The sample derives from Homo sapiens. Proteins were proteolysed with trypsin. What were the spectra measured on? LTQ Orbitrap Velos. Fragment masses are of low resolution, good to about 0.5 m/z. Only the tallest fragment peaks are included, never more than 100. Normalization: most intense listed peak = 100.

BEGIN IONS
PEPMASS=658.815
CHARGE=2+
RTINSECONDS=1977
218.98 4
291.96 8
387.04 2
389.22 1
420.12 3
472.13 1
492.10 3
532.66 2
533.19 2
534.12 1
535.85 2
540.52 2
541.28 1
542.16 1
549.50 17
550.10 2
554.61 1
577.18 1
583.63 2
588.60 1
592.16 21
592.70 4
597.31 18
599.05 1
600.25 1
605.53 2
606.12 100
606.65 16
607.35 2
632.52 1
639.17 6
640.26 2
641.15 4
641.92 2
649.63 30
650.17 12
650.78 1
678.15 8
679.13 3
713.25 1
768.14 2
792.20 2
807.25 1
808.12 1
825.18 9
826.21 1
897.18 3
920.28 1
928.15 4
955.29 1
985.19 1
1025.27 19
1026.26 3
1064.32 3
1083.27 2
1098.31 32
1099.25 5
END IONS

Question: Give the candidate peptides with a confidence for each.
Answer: YQKEEFCGLLS (99%)

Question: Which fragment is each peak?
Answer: {"y2": 218.98, "b2": 291.96, "b3": 420.12, "y5": 492.10, "b9++": 549.50, "b10-H2O++": 597.31, "b10++": 606.12, "y6": 639.17, "y6 M+1": 640.26, "prec-H2O++": 649.63, "b5": 678.15, "b5 M+1": 679.13, "y7": 768.14, "b6": 825.18, "b6 M+1": 826.21, "y8": 897.18, "b7": 928.15, "y9": 1025.27, "y9 M+1": 1026.26, "b9": 1098.31, "b9 M+1": 1099.25}

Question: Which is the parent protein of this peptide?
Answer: IgGFc-binding protein (FCGBP, Q9Y6R7), residues 1455 to 1465.